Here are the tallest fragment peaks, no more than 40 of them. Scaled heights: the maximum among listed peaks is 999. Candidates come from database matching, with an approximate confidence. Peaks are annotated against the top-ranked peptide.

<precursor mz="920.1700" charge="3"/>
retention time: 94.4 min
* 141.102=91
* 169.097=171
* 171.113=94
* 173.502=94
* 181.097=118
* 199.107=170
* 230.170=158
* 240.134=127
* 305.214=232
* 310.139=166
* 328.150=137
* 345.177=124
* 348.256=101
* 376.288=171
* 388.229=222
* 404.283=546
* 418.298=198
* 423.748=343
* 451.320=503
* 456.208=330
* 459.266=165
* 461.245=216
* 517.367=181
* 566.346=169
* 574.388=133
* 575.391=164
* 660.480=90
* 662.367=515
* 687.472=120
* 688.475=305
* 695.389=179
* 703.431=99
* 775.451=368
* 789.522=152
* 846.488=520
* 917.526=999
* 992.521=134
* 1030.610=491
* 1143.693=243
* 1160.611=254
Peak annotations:
internal PA-CO: 141.102
internal PA: 169.097
internal PT-CO: 171.113
internal PT-H2O: 181.097
internal PT: 199.107
internal PAA: 240.134
intact tag: 305.214
internal PTE-H2O: 310.139
internal PTE: 328.150
b(1): 418.298
y(1): 451.320
internal PTEQ: 456.208
y(5)²⁺: 461.245
y(2): 566.346
b(3): 662.367
y(3): 695.389
b(4): 775.451
b(5): 846.488
b(6): 917.526
y(6): 992.521
b(7): 1030.610
b(8): 1143.693
y(8): 1160.611
Sequence: [TMTpro]-IEDLAAILPTEQPAAPEEDK[TMTpro] (confidence 0.99)
Mods: a TMTpro tag on the N-terminus and a TMTpro tag on K20 | Elemental formula: C110[13C]14H202N24[15N]4O41 | Mass error: -1.9 ppm | Backbone bonds with an ion: 13 of 19 | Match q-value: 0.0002 | Measured neutral mass: 2757.488 Da | Residues whose order the peaks leave open: E2-D3, P9-Q12, P13-A14, P16-E17

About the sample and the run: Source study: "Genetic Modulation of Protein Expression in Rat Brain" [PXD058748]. Sample source (organism): Rattus norvegicus. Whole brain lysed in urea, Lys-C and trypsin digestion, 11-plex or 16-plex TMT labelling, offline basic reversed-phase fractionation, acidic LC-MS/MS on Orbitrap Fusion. The sample: material: whole brain. Digestion was done with trypsin. Acquisition details: instrument Orbitrap Fusion, fragmentation HCD.